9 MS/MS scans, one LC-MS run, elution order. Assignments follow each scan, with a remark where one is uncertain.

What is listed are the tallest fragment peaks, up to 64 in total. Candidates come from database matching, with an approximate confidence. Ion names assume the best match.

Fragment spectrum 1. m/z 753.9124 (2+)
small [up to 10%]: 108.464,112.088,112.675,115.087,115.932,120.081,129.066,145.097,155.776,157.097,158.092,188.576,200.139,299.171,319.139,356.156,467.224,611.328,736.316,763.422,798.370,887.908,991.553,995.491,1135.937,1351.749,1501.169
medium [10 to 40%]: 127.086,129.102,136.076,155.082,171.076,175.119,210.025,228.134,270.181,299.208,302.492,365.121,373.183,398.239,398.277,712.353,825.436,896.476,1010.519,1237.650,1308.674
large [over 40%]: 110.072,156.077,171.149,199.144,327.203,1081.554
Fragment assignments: y1 +H (156.077) | y2 +Y (319.139) | y5 +AH(+57.02)K (712.353) | y6 +L (825.436) | y7 +A (896.476) | y8 +N (1010.519) | y9 +A (1081.554) | y11 +GV (1237.650) | y12 +A (1308.674) | b2 +VV (199.144) | b3 +A (270.181) | b4 +G (327.203) | b13 (1351.749) | a2 (171.149) | a4 (299.208) | int AG (129.066) | int GV-CO (129.102) | int GV (157.097) | int VAG (228.134) | int NAL (299.171) | imm H (110.072) | imm Y (136.076)
Likeliest peptide: VVAGVANALAH(+57.02)KYH (prob. 50%); VVAGVANALAHK(+57.02)YH (prob. 25%)
The doubt is over which residue is modified.
Precursor neutral mass: 1505.810 Da

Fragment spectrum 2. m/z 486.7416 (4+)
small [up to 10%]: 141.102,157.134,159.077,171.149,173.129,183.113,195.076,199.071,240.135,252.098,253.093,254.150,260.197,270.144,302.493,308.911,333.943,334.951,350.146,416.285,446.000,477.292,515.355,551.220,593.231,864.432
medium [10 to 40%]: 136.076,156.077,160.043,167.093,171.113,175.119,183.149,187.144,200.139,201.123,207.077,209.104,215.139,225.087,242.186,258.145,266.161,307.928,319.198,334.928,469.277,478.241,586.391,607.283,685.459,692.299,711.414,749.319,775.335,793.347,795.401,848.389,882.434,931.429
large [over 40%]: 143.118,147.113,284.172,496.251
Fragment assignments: y1 +K (147.113) | y2 +H (284.172) | y4 +PD (496.251) | y5 3+ +E (209.104) | y7 +GL (795.401) | y8 +S (882.434) | b2 +(+57.02)-VP (254.150) | b6 (692.299) | b7 +G (749.319) | b8 +V (848.389) | y2-H2O (266.161) | y4-H2O (478.241) | y5-H2O (607.283) | b9-H2O (931.429) | int GVT-H2O (240.135) | int GVT (258.145) | int PDH (350.146) | int PGHEDG (593.231)
Likeliest peptide: (+57.02)-VPGHEDGVTISGLEPDHK (prob. 50%); VPGH(+57.02)EDGVTISGLEPDHK (prob. 10%)
The doubt is over which residue is modified.
Precursor neutral mass: 1942.937 Da

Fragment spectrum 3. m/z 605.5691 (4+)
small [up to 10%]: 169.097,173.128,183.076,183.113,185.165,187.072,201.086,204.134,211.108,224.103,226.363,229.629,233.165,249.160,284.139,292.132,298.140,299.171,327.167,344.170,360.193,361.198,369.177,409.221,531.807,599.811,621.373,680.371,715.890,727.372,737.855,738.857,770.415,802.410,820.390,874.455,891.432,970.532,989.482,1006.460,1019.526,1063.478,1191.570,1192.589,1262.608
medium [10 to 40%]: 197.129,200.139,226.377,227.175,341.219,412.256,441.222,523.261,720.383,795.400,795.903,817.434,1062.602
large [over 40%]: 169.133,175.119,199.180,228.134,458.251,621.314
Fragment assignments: y1 +R (175.119) | y2 +W (361.198) | y3 +P (458.251) | y3 2+ (229.629) | y4 +Y (621.314) | y5 +V (720.383) | y6 +P (817.434) | y6 2+ (409.221) | y7 +G (874.455) | y8 +N(+0.98) (989.482) | b2 +IN (228.134) | b3 +L (341.219) | b4 +A (412.256) | b10 (1062.602) | b10 2+ (531.807) | b13 2+ +PAE (680.371) | b14 2+ +A (715.890) | y2-NH3 (344.170) | y3-NH3 (441.222) | b2-NH3 (211.108) | a2 (200.139) | int PA (169.097) | int PV-CO (169.133) | int AE-H2O (183.076) | int AN(+0.98) (187.072) | int PV (197.129) | int AE (201.086) | int PW (284.139) | int PAE (298.140) | int NLA (299.171) | int PVY (360.193) | int PAEA (369.177) | int PRPGD (523.261)
Likeliest peptide: INLAKPRPGDPAEAN(+0.98)GPVYPWR (prob. 99%)
Modified residues: deamidation on N15
Matched intensity: 71%
Precursor neutral mass: 2418.247 Da
Residues the ladder does not order: I1-N2, K5-D10, P11-E13

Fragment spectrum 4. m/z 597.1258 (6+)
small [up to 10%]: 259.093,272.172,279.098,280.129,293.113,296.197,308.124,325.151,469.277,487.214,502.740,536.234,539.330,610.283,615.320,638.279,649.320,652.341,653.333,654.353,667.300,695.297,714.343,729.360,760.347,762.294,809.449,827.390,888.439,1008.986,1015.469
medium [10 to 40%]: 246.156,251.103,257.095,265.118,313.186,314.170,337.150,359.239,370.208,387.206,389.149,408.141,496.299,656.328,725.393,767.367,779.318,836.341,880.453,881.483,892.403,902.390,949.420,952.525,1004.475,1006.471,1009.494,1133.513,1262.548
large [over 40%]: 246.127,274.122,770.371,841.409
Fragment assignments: y2 +AR (246.156) | y3 +L (359.239) | y4 +H (496.299) | y5 +C(+57.02) (656.328) | y6 +N (770.371) | y7 +A (841.409) | y8 +Y (1004.475) | y8 2+ (502.740) | y9 +E (1133.513) | y10 +E (1262.548) | y16 3+ (653.333) | y18 3+ +LD (729.360) | b6 (714.343) | b3-NH3 (325.151) | int LLC(+57.02) (387.206) | int C(+57.02)LD (389.149) | int DYE (408.141) | int NEKD (487.214) | int EKDY (536.234)
Likeliest peptide: NLNEKDYELLC(+57.02)LDGTRK(+57.02)PVEEYANC(+57.02)HLAR (prob. 10%); (+57.02)-NLNEKDYELLC(+57.02)LDGTRKPVEEYANC(+57.02)HLAR (prob. 10%); NLNEKDYE(+57.02)LLC(+57.02)LDGTRKPVEEYANC(+57.02)HLAR (prob. 5%); NLNEKDYELLC(+57.02)LD(+57.02)GTRKPVEEYANC(+57.02)HLAR (prob. 5%)
The doubt is over which residue is modified.
Precursor neutral mass: 3576.711 Da

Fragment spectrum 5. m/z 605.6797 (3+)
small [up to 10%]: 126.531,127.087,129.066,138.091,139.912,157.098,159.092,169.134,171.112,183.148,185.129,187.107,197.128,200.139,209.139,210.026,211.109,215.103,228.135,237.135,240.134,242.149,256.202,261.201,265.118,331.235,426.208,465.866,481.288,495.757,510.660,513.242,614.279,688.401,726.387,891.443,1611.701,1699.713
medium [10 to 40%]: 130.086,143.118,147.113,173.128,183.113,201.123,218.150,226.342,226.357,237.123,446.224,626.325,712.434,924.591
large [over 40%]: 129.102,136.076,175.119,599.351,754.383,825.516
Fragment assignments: y1 +R (175.119) | y5 (599.351) | y6 +L (712.434) | y7 +L (825.516) | y8 +V (924.591) | b3 +(+57.02)-RPD (426.208) | b4 +S (513.242) | b5 +L (626.325) | b6 +Q (754.383) | b7 +H (891.443) | b7 2+ (446.224) | b8 2+ +V (495.757) | a6 (726.387)
Likeliest peptide: (+57.02)-RPDSLQHVLLPVLDR (prob. 55%); RPD(+57.02)SLQHVLLPVLDR (prob. 15%)
The doubt is over which residue is modified.
Precursor neutral mass: 1814.017 Da

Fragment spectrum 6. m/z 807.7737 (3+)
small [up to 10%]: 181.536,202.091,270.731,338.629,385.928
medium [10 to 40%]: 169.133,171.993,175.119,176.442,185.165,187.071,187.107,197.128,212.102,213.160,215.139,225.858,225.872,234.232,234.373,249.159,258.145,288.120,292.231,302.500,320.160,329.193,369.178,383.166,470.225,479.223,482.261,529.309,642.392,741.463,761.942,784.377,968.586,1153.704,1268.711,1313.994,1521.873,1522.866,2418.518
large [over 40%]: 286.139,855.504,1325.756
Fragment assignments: y1 +R (175.119) | y3 +GP (329.193) | y5 +TV (529.309) | y6 +I (642.392) | y7 +V (741.463) | y8 +N (855.504) | y9 +L (968.586) | y10 +K(+57.02) (1153.704) | y12 +GD (1325.756) | y14 +PV (1521.873) | b2 +AD (187.071) | b3 +V (286.139) | b5-H2O (482.261) | a3 (258.145) | int PV-CO (169.133) | int VL-CO (185.165) | int PV (197.128) | int NP (212.102) | int VL (213.160) | int LT (215.139) | int PVGD (369.178) | y14 13C (1522.866)
Likeliest peptide: ADVLTTGAGNPVGDK(+57.02)LNVITVGPR (prob. 70%)
Precursor neutral mass: 2420.299 Da

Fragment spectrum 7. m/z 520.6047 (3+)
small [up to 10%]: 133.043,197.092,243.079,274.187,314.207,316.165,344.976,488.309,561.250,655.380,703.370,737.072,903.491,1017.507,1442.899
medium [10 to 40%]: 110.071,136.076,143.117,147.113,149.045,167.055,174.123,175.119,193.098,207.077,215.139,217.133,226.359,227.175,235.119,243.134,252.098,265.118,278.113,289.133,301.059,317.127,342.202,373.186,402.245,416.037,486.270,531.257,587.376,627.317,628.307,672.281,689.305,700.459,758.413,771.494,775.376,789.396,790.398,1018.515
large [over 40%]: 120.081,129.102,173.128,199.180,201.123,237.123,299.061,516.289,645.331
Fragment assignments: y1 +R (175.119) | y2 +V (274.187) | y4 +GA (402.245) | y5 +N (516.289) | y6 +E (645.331) | y7 +L (758.413) | b2 +(+57.02)-VC(+57.02) (317.127) | b4 +PF (561.250) | b6 +AG (689.305) | y6-H2O (627.317) | y6-NH3 (628.307) | a1 (129.102) | a2 (289.133) | int PFA (316.165) | int PFAG (373.186) | int PFAGI (486.270) | imm F (120.081) | imm C(cam) (133.043)
Likeliest peptide: (+57.02)-VC(+57.02)PFAGILENGAVR (prob. 85%)
Modified residues: carbamidomethylation on the N-terminus and carbamidomethylation on C2
Matched intensity: 33%
Precursor neutral mass: 1558.792 Da
Residues the ladder does not order: V1-C2, P3-F4, A5-G6, G11-A12

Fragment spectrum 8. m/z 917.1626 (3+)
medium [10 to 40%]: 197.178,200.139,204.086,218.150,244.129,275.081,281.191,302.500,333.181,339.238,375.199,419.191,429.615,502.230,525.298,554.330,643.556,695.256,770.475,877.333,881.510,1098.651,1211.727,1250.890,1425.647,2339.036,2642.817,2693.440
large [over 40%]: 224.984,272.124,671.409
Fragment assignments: y2 +AK (218.150) | y3 +D (333.181) | y6 +PLK (671.409) | y7 +V (770.475) | y10 +SLQ (1098.651) | y11 +L (1211.727) | b2 +(+57.02)-VD (272.124) | b3 +F (419.191) | b12 (1425.647) | y2-H2O (200.139) | y8-NH3 (881.510) | b4-H2O (502.230) | a2 (244.129) | int PLK (339.238)
Likeliest peptide: (+57.02)-VDFTLSSERDFALLSLQVPLKDAK (prob. 40%)
Precursor neutral mass: 2748.466 Da

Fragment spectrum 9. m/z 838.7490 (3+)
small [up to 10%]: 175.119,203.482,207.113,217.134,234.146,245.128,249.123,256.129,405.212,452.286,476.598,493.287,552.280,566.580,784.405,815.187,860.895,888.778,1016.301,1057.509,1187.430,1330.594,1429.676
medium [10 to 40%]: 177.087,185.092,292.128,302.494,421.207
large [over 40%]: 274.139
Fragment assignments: y2 +SA (177.087) | y3 +P (274.139) | y4 +F (421.207) | b4 (493.287) | b6 +YQ (784.405) | b9 +GSE (1057.509) | b12 +ADS (1330.594) | b13 +V (1429.676) | b16 2+ +FSG (860.895) | y3-H2O (256.129) | int PS (185.092) | int FP-CO (217.134) | int FP (245.128) | int YQ (292.128) | int IYQ (405.212)
Likeliest peptide: (+57.02)-KGHIYQGSEADSVFSGFLIFPSA (prob. 30%); KGH(+57.02)IYQGSEADSVFSGFLIFPSA (prob. 5%)
The doubt is over which residue is modified.
Precursor neutral mass: 2513.225 Da

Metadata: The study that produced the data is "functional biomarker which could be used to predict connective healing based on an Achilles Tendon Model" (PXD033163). The sample was taken from Homo sapiens. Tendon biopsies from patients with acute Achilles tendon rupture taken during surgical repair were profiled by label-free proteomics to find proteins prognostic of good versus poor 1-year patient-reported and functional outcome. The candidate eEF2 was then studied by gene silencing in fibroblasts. Conditions of this sample: material: Achilles tendon biopsy; clinical group: acute Achilles tendon rupture; method: C18 nanoLC, Q Exactive HF, data-dependent HCD. Digestion: trypsin. Which fragmentation method? HCD.